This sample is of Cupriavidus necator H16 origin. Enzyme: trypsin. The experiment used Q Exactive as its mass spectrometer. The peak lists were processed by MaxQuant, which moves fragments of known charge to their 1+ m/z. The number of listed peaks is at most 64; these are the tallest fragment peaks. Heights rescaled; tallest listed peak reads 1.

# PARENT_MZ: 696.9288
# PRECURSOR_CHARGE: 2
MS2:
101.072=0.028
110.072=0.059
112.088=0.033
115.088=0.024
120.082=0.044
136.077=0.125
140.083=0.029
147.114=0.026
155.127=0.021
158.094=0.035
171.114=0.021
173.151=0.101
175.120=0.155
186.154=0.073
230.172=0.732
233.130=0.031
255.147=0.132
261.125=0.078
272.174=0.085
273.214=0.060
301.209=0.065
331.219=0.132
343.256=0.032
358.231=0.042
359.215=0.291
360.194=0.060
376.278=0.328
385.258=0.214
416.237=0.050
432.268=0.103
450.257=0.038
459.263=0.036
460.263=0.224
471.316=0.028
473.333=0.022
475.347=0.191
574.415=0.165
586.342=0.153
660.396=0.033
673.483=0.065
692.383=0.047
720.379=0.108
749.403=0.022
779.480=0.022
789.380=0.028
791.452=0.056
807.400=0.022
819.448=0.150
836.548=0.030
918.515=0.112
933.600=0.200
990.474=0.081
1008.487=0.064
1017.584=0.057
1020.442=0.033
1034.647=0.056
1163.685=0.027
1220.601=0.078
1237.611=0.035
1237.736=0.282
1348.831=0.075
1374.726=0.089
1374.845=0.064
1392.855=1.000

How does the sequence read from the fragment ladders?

The precursor has m/z 696.9288 and charge 2+, which gives a neutral mass of 1391.843 Da.

Beginning at water plus a proton (19.018), read the y ions from the C-terminus:
y1 376.278: +357.260 = K(+229.16)
y2 475.347: +99.069 = V
y3 574.415: +99.068 = V
y4 673.483: +99.068 = V
y5 836.548: +163.065 = Y
y6 933.600: +97.052 = P
y7 1034.647: +101.047 = T
Delta mass, final y ion to intact peptide (MH+): 358.20 = E with the terminal +229.16

The b series goes from the N-terminus, and its starting value is a proton (1.007):
b1 359.215: +358.208 = E with the terminal +229.16
b2 460.263: +101.048 = T
b4 720.379: +260.116 = a mass that would fit L/I + M(+15.99), or P + Y
b5 819.448: +99.069 = V
b6 918.515: +99.067 = V
b7 1017.584: +99.069 = V
Step from the final b ion to the whole peptide (MH+ - H2O): 357.26 = K(+229.16)

Calculated mass 1391.843 Da; matched peptide (+229.16)-ETPYVVVK(+229.16).

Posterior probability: 0.99
Interpreted peaks:
imm. Y	136.077
intact tag	230.172
a1	331.219
b1	359.215
internal PYV	360.194
y1	376.278
a2	432.268
internal PYVV	459.263
b2	460.263
y2	475.347
y3	574.415
y4	673.483
a4	692.383
b4	720.379
a5	791.452
b5	819.448
y5	836.548
b6	918.515
y6	933.600
b7	1017.584
y7	1034.647
p	1392.855